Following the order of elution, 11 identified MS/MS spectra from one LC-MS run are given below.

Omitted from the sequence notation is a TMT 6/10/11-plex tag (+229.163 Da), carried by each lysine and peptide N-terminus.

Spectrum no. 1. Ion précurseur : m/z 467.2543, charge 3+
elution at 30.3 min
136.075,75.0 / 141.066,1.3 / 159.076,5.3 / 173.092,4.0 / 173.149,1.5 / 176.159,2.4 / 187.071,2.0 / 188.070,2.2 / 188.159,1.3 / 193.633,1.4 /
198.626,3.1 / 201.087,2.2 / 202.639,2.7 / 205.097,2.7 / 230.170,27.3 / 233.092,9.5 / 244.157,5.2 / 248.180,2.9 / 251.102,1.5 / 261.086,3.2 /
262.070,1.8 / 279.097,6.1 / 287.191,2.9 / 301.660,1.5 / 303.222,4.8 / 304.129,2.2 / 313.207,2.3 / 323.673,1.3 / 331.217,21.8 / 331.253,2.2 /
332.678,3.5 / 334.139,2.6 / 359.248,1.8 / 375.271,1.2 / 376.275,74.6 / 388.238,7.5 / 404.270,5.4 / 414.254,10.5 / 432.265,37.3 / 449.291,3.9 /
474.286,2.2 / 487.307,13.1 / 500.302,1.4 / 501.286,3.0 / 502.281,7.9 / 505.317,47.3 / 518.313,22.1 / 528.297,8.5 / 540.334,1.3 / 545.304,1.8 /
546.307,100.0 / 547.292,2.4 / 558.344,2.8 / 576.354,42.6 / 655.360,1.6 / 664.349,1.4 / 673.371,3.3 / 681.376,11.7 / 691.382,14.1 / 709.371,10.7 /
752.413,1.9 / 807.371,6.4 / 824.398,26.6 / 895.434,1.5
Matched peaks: 376.275 y1 | 505.317 y2 | 576.354 y3 | 691.382 y4 | 331.217 b1 | 432.265 b2 | 546.307 b3 | 709.371 b4 | 824.398 b5 | 895.434 b6 | 359.248 y1-NH3 | 487.307 y2-H2O | 244.157 y2-H2O++ | 558.344 y3-H2O | 673.371 y4-H2O | 414.254 b2-H2O | 528.297 b3-H2O | 807.371 b5-NH3 | 303.222 a1 | 404.270 a2 | 518.313 a3 | 681.376 a4 | 159.076 DA-CO internal | 173.092 AE-CO internal | 187.071 DA internal | 201.087 AE internal | 251.102 YD-CO internal | 279.097 YD internal | 136.075 Imm-Y | 230.170 whole tag
Likeliest peptide: TTNYDAEK
Probability correct: 0.99
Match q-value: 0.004

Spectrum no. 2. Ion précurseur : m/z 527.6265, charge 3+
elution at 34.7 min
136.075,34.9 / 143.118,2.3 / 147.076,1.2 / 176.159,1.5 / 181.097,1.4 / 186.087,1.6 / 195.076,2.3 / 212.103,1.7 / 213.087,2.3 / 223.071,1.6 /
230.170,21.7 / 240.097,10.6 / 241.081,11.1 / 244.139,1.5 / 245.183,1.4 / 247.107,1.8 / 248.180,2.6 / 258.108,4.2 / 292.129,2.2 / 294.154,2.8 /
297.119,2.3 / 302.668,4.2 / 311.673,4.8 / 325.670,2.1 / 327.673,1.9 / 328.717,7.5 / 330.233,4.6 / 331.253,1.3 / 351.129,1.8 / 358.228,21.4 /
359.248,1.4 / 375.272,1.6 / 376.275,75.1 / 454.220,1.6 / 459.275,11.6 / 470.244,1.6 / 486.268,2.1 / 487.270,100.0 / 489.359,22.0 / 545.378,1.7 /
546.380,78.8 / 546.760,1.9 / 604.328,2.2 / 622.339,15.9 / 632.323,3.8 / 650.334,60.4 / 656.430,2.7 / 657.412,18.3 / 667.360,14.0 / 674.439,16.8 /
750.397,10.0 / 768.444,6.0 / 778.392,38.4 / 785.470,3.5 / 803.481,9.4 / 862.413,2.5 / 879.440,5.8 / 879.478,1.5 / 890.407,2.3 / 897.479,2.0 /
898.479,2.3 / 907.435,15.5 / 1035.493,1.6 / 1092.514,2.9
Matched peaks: 376.275 y1 | 489.359 y2 | 245.183 y2++ | 546.380 y3 | 674.439 y4 | 803.481 y5 | 358.228 b1 | 487.270 b2 | 650.334 b3 | 778.392 b4 | 907.435 b5 | 1035.493 b6 | 1092.514 b7 | 359.248 y1-NH3 | 656.430 y4-H2O | 657.412 y4-NH3 | 785.470 y5-H2O | 470.244 b2-NH3 | 632.323 b3-H2O | 890.407 b5-NH3 | 330.233 a1 | 459.275 a2 | 622.339 a3 | 750.397 a4 | 879.440 a5 | 186.087 QG internal | 240.097 QE-H2O internal | 258.108 QE internal | 292.129 YQ internal | 136.075 Imm-Y | 230.170 whole tag
Likeliest peptide: QEYQEQGLK
Probability correct: 0.99
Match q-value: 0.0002

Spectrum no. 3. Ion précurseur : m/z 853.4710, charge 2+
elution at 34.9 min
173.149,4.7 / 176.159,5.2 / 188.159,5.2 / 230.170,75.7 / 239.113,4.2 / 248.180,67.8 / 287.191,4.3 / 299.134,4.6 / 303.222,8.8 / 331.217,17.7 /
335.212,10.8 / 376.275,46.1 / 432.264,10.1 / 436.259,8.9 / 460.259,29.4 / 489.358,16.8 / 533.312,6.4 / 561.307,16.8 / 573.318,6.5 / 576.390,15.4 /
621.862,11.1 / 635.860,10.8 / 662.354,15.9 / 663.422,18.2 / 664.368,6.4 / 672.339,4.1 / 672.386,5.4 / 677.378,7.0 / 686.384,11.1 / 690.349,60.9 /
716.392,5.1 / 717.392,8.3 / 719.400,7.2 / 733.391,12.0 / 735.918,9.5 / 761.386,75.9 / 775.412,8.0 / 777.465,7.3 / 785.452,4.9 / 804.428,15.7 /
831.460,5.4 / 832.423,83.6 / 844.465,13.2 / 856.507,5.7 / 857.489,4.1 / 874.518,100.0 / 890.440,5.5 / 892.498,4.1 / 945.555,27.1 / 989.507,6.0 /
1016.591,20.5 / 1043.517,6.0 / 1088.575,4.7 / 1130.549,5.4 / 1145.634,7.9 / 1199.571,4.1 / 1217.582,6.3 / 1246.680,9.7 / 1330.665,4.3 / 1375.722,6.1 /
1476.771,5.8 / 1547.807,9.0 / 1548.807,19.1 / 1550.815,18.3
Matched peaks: 376.275 y1 | 489.358 y2 | 576.390 y3 | 663.422 y4 | 777.465 y5 | 874.518 y6 | 945.555 y7 | 1016.591 y8 | 1145.634 y9 | 573.318 y9++ | 1246.680 y10 | 1375.722 y11 | 331.217 b1 | 460.259 b2 | 561.307 b3 | 690.349 b4 | 761.386 b5 | 832.423 b6 | 1043.517 b8 | 1130.549 b9 | 1217.582 b10 | 1330.665 b11 | 856.507 y6-H2O | 857.489 y6-NH3 | 672.339 b4-H2O | 1199.571 b10-H2O | 303.222 a1 | 432.264 a2 | 533.312 a3 | 662.354 a4 | 733.391 a5 | 804.428 a6 | 844.465 prec-H2O++ | 299.134 PNS internal | 230.170 whole tag
Likeliest peptide: TETEAAPNSSLK
Probability correct: 0.99
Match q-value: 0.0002

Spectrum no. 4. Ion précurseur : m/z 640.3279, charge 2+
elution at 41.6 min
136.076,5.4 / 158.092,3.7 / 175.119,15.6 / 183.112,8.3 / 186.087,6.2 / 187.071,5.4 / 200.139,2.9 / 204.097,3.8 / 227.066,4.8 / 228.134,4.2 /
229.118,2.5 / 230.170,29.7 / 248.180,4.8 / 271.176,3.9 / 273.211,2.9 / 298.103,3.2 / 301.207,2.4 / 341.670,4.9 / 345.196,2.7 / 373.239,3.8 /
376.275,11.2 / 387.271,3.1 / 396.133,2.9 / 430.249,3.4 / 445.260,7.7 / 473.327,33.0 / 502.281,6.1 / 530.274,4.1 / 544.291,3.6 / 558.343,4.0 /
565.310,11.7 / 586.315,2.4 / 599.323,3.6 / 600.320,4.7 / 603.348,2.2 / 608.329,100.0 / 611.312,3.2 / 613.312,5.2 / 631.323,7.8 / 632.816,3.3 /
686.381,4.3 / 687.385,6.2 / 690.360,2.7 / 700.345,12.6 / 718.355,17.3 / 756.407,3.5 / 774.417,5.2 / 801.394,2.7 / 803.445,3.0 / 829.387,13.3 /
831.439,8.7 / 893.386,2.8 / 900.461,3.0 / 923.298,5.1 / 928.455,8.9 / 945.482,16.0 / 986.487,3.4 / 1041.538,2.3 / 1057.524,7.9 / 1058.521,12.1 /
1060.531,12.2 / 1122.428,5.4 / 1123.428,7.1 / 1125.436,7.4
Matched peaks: 175.119 y1 | 387.271 y3 | 603.348 y5 | 530.274 b3 | 893.386 b6 | 158.092 y1-NH3 | 271.176 y2-NH3 | 586.315 y5-NH3 | 686.381 y6-CH4SO | 613.312 b4-CH4SO | 700.345 b5-CH4SO | 829.387 b6-CH4SO | 928.455 b7-CH4SO | 1041.538 b8-CH4SO | 373.239 a2 | 502.281 a3 | 608.329 prec-CH4SO++ | 631.323 prec-H2O++ | 230.170 whole tag
Likeliest peptide: GNEM(+15.99)SEVLR
Probability correct: 0.90
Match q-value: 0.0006

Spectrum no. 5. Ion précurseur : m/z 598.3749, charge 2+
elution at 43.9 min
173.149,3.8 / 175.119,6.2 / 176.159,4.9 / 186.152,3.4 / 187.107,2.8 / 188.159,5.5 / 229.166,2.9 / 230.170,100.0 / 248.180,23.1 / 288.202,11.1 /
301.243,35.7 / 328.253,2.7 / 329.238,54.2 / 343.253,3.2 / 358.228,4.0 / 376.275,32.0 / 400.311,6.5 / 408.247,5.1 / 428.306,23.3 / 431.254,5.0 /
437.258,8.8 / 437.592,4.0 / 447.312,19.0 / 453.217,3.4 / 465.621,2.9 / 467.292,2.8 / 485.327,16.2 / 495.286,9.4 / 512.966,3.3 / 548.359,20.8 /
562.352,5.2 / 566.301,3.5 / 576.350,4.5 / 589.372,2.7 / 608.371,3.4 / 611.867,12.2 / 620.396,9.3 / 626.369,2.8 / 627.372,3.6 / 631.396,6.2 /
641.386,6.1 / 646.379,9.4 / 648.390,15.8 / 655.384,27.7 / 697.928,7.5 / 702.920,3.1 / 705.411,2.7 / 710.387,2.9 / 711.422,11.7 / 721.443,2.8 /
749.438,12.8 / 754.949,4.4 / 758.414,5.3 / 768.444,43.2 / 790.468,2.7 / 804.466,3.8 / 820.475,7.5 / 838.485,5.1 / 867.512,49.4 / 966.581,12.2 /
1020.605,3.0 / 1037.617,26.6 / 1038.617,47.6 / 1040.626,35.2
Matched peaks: 376.275 y1 | 447.312 y2 | 548.359 y3 | 711.422 y4 | 768.444 y5 | 867.512 y6 | 329.238 b1 | 428.306 b2 | 485.327 b3 | 648.390 b4 | 749.438 b5 | 820.475 b6 | 301.243 a1 | 400.311 a2 | 620.396 a4 | 721.443 a5 | 589.372 prec-H2O++ | 230.170 whole tag
Likeliest peptide: VVGYTAK
Probability correct: 0.99
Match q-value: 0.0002

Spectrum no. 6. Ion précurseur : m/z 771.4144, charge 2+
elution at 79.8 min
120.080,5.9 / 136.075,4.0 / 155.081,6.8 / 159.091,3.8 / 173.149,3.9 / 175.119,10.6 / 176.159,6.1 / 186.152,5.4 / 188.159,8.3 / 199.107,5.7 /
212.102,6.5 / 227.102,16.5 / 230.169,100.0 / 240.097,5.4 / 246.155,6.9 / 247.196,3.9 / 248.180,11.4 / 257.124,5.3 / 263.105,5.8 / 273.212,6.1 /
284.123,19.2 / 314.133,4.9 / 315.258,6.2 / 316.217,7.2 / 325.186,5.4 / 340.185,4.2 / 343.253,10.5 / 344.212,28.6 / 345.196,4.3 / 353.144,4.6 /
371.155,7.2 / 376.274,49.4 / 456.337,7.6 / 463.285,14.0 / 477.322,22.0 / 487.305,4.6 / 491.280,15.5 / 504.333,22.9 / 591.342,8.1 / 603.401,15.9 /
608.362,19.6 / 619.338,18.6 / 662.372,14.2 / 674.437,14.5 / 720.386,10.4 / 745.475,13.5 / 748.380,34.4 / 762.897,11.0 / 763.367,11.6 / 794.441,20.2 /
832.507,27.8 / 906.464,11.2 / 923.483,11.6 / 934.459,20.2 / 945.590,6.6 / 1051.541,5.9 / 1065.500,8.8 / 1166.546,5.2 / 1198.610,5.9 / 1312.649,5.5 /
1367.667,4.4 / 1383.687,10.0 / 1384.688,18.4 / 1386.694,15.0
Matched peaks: 376.274 y1 | 477.322 y2 | 608.362 y3 | 794.441 y4 | 923.483 y5 | 1051.541 y6 | 1198.610 y7 | 344.212 b1 | 491.280 b2 | 619.338 b3 | 748.380 b4 | 934.459 b5 | 1065.500 b6 | 1166.546 b7 | 906.464 y5-NH3 | 316.217 a1 | 463.285 a2 | 591.342 a3 | 720.386 a4 | 762.897 prec-NH3++ | 120.080 Imm-F | 159.091 Imm-W | 230.169 whole tag
Likeliest peptide: NFQEWMTK
Probability correct: 0.99
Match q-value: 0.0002

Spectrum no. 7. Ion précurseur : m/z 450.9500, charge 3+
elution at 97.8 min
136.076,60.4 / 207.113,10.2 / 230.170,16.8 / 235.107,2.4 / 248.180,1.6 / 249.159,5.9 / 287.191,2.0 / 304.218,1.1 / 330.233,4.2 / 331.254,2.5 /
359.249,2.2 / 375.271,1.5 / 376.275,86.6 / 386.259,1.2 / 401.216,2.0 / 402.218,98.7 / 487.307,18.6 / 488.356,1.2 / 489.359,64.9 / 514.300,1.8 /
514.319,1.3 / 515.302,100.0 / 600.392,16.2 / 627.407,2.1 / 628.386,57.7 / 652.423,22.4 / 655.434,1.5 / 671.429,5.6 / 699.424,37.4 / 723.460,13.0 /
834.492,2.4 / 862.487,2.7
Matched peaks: 376.275 y1 | 489.359 y2 | 652.423 y3 | 723.460 y4 | 287.191 b1 | 402.218 b2 | 515.302 b3 | 628.386 b4 | 699.424 b5 | 862.487 b6 | 359.249 y1-NH3 | 487.307 a3 | 600.392 a4 | 671.429 a5 | 834.492 a6 | 207.113 AY-CO internal | 235.107 AY internal | 136.076 Imm-Y | 230.170 whole tag
Likeliest peptide: GDLIAYLK
Probability correct: 0.99
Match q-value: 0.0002

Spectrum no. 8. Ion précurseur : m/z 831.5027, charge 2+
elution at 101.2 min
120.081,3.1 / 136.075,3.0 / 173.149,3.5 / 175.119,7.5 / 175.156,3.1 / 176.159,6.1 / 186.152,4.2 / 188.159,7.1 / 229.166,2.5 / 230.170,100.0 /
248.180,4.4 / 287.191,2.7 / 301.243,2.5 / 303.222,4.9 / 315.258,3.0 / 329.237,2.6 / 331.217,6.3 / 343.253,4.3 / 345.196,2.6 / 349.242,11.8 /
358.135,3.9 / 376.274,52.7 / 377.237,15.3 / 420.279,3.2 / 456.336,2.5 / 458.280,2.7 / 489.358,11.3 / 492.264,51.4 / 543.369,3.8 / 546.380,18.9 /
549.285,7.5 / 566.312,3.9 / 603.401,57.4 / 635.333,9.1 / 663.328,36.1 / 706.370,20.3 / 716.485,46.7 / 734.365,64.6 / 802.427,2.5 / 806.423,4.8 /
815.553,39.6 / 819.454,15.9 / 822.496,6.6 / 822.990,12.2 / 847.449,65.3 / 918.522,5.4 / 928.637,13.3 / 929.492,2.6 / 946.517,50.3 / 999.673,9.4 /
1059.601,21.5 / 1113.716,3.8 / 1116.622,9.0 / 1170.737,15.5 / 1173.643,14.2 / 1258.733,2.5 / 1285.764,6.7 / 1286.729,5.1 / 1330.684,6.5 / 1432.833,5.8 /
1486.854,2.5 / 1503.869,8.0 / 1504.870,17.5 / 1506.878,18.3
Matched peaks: 376.274 y1 | 489.358 y2 | 546.380 y3 | 603.401 y4 | 716.485 y5 | 815.553 y6 | 928.637 y7 | 999.673 y8 | 1113.716 y9 | 1170.737 y10 | 1285.764 y11 | 377.237 b1 | 492.264 b2 | 549.285 b3 | 663.328 b4 | 734.365 b5 | 847.449 b6 | 946.517 b7 | 1059.601 b8 | 1116.622 b9 | 1173.643 b10 | 1286.729 b11 | 929.492 b7-NH3 | 349.242 a1 | 635.333 a4 | 706.370 a5 | 819.454 a6 | 918.522 a7 | 1258.733 a11 | 822.496 prec-H2O++ | 822.990 prec-NH3++ | 358.135 DGNA internal | 120.081 Imm-F | 230.170 whole tag
Likeliest peptide: FDGNAIVLGGIK
Probability correct: 0.99
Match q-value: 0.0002

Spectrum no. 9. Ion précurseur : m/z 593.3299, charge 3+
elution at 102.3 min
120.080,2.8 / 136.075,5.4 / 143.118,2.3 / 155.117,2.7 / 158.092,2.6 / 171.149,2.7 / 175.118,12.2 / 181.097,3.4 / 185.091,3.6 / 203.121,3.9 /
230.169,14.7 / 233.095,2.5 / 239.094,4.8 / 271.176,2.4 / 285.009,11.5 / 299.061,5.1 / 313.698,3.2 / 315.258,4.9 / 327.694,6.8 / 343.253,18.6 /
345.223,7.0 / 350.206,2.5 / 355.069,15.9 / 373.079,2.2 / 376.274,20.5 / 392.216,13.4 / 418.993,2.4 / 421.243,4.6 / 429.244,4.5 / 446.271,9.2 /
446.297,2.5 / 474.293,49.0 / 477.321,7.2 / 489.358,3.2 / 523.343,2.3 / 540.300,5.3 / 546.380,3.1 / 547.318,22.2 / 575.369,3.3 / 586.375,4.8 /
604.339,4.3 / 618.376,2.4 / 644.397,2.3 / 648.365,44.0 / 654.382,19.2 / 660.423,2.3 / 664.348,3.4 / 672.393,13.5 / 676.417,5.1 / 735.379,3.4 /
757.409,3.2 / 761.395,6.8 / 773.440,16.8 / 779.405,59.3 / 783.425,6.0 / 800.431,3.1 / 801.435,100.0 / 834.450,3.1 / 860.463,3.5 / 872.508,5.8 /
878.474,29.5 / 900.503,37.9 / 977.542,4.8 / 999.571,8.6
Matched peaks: 175.118 y1 | 345.223 y3 | 446.271 y4 | 547.318 y5 | 648.365 y6 | 779.405 y7 | 878.474 y8 | 977.542 y9 | 343.253 b1 | 474.293 b2 | 672.393 b4 | 801.435 b5 | 900.503 b6 | 999.571 b7 | 158.092 y1-NH3 | 271.176 y2-NH3 | 429.244 y4-NH3 | 761.395 y7-H2O | 860.463 y8-H2O | 654.382 b4-H2O | 783.425 b5-H2O | 315.258 a1 | 446.297 a2 | 644.397 a4 | 773.440 a5 | 872.508 a6 | 233.095 MT internal | 230.169 whole tag
Likeliest peptide: IMPTEVVMTTTGIR
Probability correct: 0.99
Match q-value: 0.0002

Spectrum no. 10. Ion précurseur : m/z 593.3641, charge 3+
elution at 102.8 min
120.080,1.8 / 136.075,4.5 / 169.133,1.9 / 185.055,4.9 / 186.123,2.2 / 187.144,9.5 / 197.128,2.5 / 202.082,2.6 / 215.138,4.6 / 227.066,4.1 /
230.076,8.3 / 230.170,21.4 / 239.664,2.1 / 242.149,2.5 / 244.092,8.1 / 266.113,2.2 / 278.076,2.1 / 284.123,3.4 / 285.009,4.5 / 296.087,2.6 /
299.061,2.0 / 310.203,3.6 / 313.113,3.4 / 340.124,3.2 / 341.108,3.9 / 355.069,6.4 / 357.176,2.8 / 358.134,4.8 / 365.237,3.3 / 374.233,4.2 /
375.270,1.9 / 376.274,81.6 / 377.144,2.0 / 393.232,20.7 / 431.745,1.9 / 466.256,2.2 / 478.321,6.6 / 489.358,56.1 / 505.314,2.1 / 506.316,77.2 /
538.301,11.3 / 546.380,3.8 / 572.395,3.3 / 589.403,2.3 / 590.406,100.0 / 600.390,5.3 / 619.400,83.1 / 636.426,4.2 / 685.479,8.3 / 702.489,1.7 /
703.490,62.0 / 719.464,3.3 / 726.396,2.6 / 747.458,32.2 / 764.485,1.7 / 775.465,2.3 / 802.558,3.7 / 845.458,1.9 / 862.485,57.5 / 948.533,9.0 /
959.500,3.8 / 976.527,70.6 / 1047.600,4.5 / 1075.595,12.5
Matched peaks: 376.274 y1 | 489.358 y2 | 590.406 y3 | 703.490 y4 | 802.558 y5 | 393.232 b1 | 506.316 b2 | 619.400 b3 | 747.458 b4 | 862.485 b5 | 976.527 b6 | 1075.595 b7 | 572.395 y3-H2O | 685.479 y4-H2O | 845.458 b5-NH3 | 959.500 b6-NH3 | 365.237 a1 | 478.321 a2 | 719.464 a4 | 948.533 a6 | 1047.600 a7 | 187.144 LT-CO internal | 197.128 LT-H2O internal | 202.082 DN-CO internal | 215.138 LT internal | 230.076 DN internal | 242.149 IQ internal | 244.092 QD internal | 357.176 IQD internal | 358.134 QDN internal | 136.075 Imm-Y | 230.170 whole tag
Likeliest peptide: YIIQDNVLTIK
Probability correct: 0.99
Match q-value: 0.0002

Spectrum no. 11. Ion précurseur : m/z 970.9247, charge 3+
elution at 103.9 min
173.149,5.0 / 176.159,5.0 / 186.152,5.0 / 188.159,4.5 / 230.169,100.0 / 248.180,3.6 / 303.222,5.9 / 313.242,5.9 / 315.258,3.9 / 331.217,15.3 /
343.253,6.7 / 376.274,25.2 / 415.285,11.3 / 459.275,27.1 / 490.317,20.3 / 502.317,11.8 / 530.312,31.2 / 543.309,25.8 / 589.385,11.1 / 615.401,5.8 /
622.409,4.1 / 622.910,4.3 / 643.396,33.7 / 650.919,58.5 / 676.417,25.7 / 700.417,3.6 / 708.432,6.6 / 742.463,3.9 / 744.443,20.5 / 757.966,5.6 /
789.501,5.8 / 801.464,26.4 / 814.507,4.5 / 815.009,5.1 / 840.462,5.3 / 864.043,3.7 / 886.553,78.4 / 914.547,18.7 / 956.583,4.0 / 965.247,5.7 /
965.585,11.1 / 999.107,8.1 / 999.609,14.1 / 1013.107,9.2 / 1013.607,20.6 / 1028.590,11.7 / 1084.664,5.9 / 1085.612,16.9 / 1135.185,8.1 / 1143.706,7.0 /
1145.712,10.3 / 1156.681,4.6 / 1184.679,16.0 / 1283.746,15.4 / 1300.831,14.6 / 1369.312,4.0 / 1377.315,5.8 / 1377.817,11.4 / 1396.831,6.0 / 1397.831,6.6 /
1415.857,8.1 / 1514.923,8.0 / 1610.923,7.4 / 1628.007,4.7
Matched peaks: 376.274 y1 | 490.317 y2 | 589.385 y3 | 676.417 y4 | 789.501 y5 | 886.553 y6 | 622.409 y7++ | 1300.831 y8 | 650.919 y8++ | 1415.857 y9 | 708.432 y9++ | 1514.923 y10 | 757.966 y10++ | 1628.007 y11 | 814.507 y11++ | 864.043 y12++ | 999.107 y15++ | 331.217 b1 | 459.275 b2 | 530.312 b3 | 643.396 b4 | 744.443 b5 | 801.464 b6 | 914.547 b7 | 1028.590 b8 | 1085.612 b9 | 1184.679 b10 | 1283.746 b11 | 1396.831 b12 | 1610.923 b14 | 1013.107 b16++ | 303.222 a1 | 502.317 a3 | 615.401 a4 | 1156.681 a10 | 965.247 prec-NH3+++ | 415.285 GK internal | 230.169 whole tag | 622.910 y7++ isotope | 815.009 y11++ isotope | 965.585 prec-NH3+++ isotope | 999.609 y15++ isotope | 1013.607 b16++ isotope | 1397.831 b12 isotope
Likeliest peptide: TQALTGLNGVVIVDGKPISVNK
Probability correct: 0.99
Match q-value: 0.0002

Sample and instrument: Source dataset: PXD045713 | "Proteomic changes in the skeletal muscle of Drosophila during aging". The biological source of the sample is Drosophila melanogaster. Recorded for this sample: run type: fraction series; strain: w1118; material: thorax (skeletal muscle), male; mixed conditions: age 1 week and 8 weeks; fraction: 5. Digested with trypsin. The measurements used Orbitrap Fusion as the mass spectrometer and HCD for fragmentation.